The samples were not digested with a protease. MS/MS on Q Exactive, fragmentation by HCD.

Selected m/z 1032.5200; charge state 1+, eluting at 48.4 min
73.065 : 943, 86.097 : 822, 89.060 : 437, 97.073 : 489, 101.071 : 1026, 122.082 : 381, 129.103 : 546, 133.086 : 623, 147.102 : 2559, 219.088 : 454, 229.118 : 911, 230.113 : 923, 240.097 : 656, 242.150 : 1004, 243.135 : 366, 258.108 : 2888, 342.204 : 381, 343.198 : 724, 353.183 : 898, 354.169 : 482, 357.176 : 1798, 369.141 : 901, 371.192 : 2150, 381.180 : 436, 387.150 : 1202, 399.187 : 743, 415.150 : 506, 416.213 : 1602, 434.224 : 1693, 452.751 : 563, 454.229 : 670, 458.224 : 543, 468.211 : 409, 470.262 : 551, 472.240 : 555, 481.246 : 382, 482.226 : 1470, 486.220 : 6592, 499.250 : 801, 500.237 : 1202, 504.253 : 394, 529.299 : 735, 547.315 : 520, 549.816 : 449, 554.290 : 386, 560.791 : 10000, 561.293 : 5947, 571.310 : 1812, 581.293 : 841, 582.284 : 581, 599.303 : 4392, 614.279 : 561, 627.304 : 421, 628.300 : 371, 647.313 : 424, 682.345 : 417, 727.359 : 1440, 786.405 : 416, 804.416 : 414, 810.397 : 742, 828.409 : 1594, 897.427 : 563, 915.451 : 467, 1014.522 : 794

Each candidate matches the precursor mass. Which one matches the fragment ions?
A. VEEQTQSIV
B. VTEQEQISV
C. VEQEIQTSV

Best fit: C
The b and y ions that match come to 5 for A, 3 for B and 8 for C.

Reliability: 99%
Peak annotations: {"L/I immonium": 86.097, "Q immonium": 101.071, "b2": 229.118, "internal-IQT": 343.198, "internal-QEI-H2O": 353.183, "b3": 357.176, "internal-EQE-H2O": 369.141, "internal-QEI": 371.192, "internal-EQE": 387.150, "y4-H2O": 416.213, "y4": 434.224, "a4": 458.224, "b4-H2O": 468.211, "internal-EIQT": 472.240, "b4": 486.220, "internal-QEIQ": 499.250, "internal-EQEI": 500.237, "y5-H2O": 529.299, "a5": 571.310, "b5-H2O": 581.293, "b5": 599.303, "b6": 727.359, "y7-H2O": 786.405, "y7": 804.416, "b7-H2O": 810.397, "b7": 828.409, "b8-H2O": 897.427}